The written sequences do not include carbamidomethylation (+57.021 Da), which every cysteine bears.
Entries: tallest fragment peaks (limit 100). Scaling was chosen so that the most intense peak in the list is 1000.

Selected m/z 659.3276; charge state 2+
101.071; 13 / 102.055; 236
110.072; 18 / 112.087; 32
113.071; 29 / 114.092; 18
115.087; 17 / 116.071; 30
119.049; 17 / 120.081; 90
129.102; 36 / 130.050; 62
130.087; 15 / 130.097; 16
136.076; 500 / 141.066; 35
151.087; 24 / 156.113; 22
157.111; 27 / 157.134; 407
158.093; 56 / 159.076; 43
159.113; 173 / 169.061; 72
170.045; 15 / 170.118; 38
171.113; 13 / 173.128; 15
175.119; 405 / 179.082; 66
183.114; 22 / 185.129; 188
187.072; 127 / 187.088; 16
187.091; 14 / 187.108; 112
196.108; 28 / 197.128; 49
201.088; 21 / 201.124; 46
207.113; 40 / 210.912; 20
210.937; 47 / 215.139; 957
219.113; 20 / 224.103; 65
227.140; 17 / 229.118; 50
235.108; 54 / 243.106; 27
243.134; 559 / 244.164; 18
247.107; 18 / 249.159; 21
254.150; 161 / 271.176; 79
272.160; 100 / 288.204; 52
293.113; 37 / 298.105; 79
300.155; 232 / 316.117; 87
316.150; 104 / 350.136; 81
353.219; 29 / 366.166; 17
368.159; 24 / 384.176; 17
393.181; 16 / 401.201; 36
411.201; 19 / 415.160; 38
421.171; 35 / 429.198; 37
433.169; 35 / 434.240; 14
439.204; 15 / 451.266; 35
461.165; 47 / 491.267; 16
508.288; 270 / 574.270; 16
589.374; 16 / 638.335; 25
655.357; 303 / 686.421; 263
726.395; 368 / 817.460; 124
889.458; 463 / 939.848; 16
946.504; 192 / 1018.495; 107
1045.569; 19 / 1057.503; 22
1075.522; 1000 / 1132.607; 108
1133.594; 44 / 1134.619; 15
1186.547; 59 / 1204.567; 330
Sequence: IEGEYAFGYLR, confident
Formula: C62H88N14O18 | Error: +0.4 ppm | Protein: Peptide chain release factor 2 (prfB, A0AAE5ZBJ8) | Protein's organism: Cupriavidus necator | Measured neutral mass: 1316.641 Da
Matched peaks:
- imm. E, 102.055
- imm. R-NH3, 112.087
- imm. F, 120.081
- imm. Y, 136.076
- y1-NH3, 158.093
- EG-CO internal, 159.076
- EG-H2O internal, 169.061
- y1, 175.119
- EG internal, 187.072
- YA-CO internal, 207.113
- a2, 215.139
- AF internal, 219.113
- YA internal, 235.108
- b2, 243.134
- y2-NH3, 271.176
- a3, 272.160
- y2, 288.204
- EY internal, 293.113
- b3, 300.155
- GEY internal, 350.136
- FGY internal, 368.159
- a4, 401.201
- GEYA internal, 421.171
- b4, 429.198
- y3-NH3, 434.240
- y3, 451.266
- y4-NH3, 491.267
- y4, 508.288
- y5-NH3, 638.335
- y5, 655.357
- y6, 726.395
- y7, 889.458
- y8, 1018.495
- y9-H2O, 1057.503
- y9, 1075.522
- y10-H2O, 1186.547
- y10, 1204.567

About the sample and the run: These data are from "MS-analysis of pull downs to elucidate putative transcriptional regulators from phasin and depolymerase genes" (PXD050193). Derived from Cupriavidus necator H16. Promoter pull-down assays with crude protein extracts of a Ralstonia eutropha (Cupriavidus necator) H16-derived PHA copolymer-producing strain were used to find putative transcriptional regulators of the phasin gene phaP1 and the depolymerase genes phaZ3 and phaZ5. Extracts came from the growth phase (24 h, basal PHA) and the PHA-accumulation phase (72 h) on canola oil. The digest was prepared with trypsin. Measurements were performed with Q Exactive HF as the instrument. Fragment peaks have been charge-reduced to 1+ wherever their charge could be determined.